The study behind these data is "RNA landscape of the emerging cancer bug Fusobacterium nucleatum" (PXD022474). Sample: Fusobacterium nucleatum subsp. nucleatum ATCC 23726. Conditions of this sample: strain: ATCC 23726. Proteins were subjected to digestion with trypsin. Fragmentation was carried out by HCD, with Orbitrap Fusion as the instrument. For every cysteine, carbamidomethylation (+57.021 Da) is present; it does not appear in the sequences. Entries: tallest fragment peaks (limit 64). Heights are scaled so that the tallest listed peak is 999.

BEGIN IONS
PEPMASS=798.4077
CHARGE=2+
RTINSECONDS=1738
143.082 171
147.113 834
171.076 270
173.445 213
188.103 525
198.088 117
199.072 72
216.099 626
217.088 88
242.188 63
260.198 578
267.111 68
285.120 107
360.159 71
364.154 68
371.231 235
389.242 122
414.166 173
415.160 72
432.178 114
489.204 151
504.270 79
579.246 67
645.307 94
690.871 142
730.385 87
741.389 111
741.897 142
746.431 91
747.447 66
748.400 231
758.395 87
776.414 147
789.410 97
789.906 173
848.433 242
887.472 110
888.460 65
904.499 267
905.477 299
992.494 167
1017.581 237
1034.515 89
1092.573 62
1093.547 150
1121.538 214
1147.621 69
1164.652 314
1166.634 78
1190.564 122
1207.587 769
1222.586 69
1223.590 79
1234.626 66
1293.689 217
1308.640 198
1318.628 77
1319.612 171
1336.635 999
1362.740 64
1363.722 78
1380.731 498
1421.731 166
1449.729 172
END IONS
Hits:
- NTSEFIRPFDEIK (99%)
PTMs: none; Species: Fusobacterium nucleatum
Fragment ions: b11 at 1336.635 | y1 at 147.113 | b10 at 1207.587 | b2 at 216.099 | y2 at 260.198 | a2 at 188.103 | y11 at 1380.731 | y9 at 1164.652 | y7 at 904.499 | b7 at 848.433 | y8 at 1017.581 | y3-H2O at 371.231 | y6 at 748.400 | y10 at 1293.689 | a11 at 1308.640 | b4-H2O at 414.166 | precursor-NH3++ at 789.906 | b12 at 1449.729 | b11-NH3 at 1319.612 | internal-PFDE at 489.204 | y11++ at 690.871 | y12++ 13C at 741.897 | y3 at 389.242 | b10-NH3 at 1190.564 | b2-H2O at 198.088 | b4 at 432.178 | y12++ at 741.389 | y7-NH3 at 887.472 | b3-H2O at 285.120 | precursor-H2O++ at 789.410 | y6-H2O at 730.385 | y4 at 504.270 | y11-NH3 at 1363.722 | b11-H2O at 1318.628 | b2-NH3 at 199.072 | internal-PFD at 360.159 | y9-NH3 at 1147.621 | internal-SEF at 364.154 | b5 at 579.246 | y11-H2O at 1362.740 | y2-H2O at 242.188 | b9 at 1092.573